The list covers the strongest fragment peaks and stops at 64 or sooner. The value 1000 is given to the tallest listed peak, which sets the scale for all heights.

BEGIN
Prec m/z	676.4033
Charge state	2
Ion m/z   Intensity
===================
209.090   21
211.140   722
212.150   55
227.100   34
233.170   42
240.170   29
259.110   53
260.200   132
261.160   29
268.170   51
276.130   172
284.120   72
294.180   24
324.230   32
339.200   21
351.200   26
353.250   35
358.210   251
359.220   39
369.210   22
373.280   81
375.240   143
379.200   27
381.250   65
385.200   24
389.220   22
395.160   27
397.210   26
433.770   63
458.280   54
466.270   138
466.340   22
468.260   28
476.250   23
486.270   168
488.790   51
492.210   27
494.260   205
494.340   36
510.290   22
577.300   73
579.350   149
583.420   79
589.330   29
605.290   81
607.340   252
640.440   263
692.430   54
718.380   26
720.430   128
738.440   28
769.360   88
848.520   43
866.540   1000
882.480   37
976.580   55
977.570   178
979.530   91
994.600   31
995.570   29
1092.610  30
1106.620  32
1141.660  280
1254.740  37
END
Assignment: PIFQPEGPIILK (0.99)
Molecular formula: C66H106N14O16
Theoretical neutral mass: 1350.7911 Da
Precursor error: +0.7 ppm
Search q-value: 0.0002
Protein match: Cytochrome P450 3A18 (Cyp3a18, Q64581)
Location: 481-492
Organism: Rattus norvegicus
Observed mass: 1350.792 Da
Cleavage: one end was not made by the enzyme
Order taken from the database: P5-E6, P8-I9, L11-K12
Peaks accounted for:
mz,ion
260.200,y2
373.280,y3
583.420,y5
640.440,y6
866.540,y8
433.770,y8++
994.600,y9
1141.660,y10
1254.740,y11
211.140,b2
358.210,b3
486.270,b4
979.530,b9
1092.610,b10
848.520,y8-H2O
976.580,y9-H2O
977.570,y9-NH3
488.790,y9-H2O++
468.260,b4-H2O
261.160,int. IF
324.230,int. PII
381.250,int. GPII
389.220,int. IFQ
397.210,int. EGPI
494.260,int. PEGPI

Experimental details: Sample species: Rattus norvegicus. The study compares the hepatotoxicity of 3-n-butylphthalide and its major metabolites in primary human and rat hepatocytes, and maps covalent protein adducts formed by the reactive metabolite 3-OH-NBP. It also tests whether glutathione or N-acetylcysteine reduces these adducts. The single deposited run appears to be a control sample from rat hepatocytes. Digestion protease: trypsin. Instrument | Q Exactive HF-X.